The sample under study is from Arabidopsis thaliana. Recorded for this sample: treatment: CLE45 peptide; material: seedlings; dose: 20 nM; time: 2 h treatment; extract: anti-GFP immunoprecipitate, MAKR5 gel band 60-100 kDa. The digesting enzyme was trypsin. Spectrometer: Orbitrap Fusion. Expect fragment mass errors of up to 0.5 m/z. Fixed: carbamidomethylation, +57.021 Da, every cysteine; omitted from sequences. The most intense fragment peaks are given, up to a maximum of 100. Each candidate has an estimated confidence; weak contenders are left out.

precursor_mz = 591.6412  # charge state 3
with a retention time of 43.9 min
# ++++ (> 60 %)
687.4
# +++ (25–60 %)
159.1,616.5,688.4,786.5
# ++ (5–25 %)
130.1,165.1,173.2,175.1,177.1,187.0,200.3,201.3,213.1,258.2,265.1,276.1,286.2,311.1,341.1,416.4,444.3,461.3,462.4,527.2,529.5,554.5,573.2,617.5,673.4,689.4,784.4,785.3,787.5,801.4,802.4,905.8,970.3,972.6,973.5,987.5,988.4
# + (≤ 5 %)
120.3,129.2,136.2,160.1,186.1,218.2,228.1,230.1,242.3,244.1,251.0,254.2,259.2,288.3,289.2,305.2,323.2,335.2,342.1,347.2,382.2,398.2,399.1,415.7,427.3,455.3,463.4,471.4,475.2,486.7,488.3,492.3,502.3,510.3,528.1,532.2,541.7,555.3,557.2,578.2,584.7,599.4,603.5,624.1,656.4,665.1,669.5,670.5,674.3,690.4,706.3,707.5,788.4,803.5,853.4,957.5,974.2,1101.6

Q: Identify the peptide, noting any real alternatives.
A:
1. FQANPDQWVASIQLR, probability 0.99

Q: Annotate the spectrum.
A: 159.1 [immonium W] | 258.2 [b2-H2O] | 276.1 [b2] | 288.3 [y2] | 347.2 [b3] | 416.4 [y3] | 461.3 [b4] | 529.5 [y4] | 616.5 [y5] | 617.5 [y5+i] | 673.4 [b6] | 674.3 [b6+i] | 687.4 [y6] | 688.4 [y6+i] | 784.4 [b7-NH3] | 786.5 [y7] | 787.5 [y7+i] | 801.4 [b7] | 802.4 [b7+i] | 972.6 [y8] | 973.5 [y8+i] | 987.5 [b8]

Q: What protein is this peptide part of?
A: 60S ribosomal export protein NMD3 (At2g03820, Q93ZV6), residues 150 to 164 (shared; other genes: 1).

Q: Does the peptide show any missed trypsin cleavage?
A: Missed cleavages: none.